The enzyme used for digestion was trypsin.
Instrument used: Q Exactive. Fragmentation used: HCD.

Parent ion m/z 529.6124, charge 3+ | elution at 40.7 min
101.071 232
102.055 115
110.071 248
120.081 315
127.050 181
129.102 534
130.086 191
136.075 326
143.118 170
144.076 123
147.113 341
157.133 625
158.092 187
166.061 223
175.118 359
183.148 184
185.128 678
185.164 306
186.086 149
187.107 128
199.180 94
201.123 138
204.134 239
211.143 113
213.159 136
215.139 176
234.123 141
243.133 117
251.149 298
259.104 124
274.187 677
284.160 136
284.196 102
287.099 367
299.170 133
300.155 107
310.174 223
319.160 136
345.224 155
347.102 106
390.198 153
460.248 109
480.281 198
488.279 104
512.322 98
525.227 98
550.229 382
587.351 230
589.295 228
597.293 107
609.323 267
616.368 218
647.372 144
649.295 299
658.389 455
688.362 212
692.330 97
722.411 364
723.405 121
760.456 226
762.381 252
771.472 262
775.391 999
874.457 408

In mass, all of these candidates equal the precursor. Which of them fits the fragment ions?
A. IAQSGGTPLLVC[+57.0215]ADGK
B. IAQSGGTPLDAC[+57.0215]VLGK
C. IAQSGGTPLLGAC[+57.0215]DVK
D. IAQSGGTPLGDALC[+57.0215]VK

Selected: A, IAQSGGTPLLVC[+57.0215]ADGK. Count the b and y ions that match: 8 for A, 4 for B, 4 for C and 3 for D.

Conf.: 99%
Marked peaks:
y1: 147.11
y2: 204.13
y3: 319.16
y4: 390.20
y5: 550.23
y6: 649.30
y7: 762.38
b2: 185.13
y1-H2O: 129.10
y1-NH3: 130.09
y2-NH3: 187.11
b7-H2O: 597.29
a2: 157.13
internal C[+57.0215]AD: 347.10
imm(Q): 101.07